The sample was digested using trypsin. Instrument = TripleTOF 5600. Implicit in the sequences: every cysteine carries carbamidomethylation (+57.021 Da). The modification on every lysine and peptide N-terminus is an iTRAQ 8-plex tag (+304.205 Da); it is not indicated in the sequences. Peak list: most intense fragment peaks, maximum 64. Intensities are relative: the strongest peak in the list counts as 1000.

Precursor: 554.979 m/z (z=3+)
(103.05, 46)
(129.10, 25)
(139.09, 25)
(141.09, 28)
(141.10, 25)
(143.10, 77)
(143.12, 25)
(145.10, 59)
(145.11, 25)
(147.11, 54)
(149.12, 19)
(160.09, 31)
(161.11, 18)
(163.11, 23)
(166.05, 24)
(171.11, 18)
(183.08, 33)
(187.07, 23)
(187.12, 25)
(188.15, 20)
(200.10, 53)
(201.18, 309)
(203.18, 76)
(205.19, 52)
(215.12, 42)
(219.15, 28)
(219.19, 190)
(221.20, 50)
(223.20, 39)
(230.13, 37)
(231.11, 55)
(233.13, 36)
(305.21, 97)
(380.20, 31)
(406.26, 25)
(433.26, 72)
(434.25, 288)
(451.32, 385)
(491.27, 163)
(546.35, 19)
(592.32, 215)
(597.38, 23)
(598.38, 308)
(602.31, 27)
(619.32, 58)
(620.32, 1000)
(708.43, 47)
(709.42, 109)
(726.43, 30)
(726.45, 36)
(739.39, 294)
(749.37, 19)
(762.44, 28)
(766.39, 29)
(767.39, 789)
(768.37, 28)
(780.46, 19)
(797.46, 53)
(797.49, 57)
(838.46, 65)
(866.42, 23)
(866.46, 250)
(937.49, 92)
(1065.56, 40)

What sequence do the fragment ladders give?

The precursor has m/z 554.979 and charge 3+, which gives a neutral mass of 1661.915 Da.

y series (read from the C-terminus; start 19.018, water plus a proton):
y1 451.32: +432.30 = K(+304.21)
y2 598.38: +147.06 = F
y3 726.45: +128.07 = Q
y4 797.49: +71.04 = A
Spacing between the final y ion and MH+: 865.43 = a gap (residues unknown)

Series: b; read from: N-terminus; start: a proton (1.007):
b1 434.25: +433.24 = E with the terminal +304.21
b2 491.27: +57.02 = G
b3 620.32: +129.05 = E
b4 767.39: +147.07 = F
b5 866.46: +99.07 = V
b6 937.49: +71.03 = A
b7 1065.56: +128.07 = Q
Subtract the last b ion from the whole peptide (MH+, less water): 579.35 = a gap (could be F + K(+304.21), or K(+304.21) + M(+15.99), in either order)

Calculated mass 1661.924 Da; matched peptide EGEFVAQFK.

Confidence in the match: firm, 99%
Fragment matches: 451.32 y1; 598.38 y2; 726.45 y3; 797.49 y4; 434.25 b1; 491.27 b2; 620.32 b3; 767.39 b4; 866.46 b5; 937.49 b6; 1065.56 b7; 708.43 y3-H2O; 709.42 y3-NH3; 780.46 y4-NH3; 602.31 b3-H2O; 749.37 b4-H2O; 406.26 a1; 592.32 a3; 739.39 a4; 838.46 a5; 171.11 internal-VA; 187.07 internal-GE; 200.10 internal-AQ; 305.21 intact tag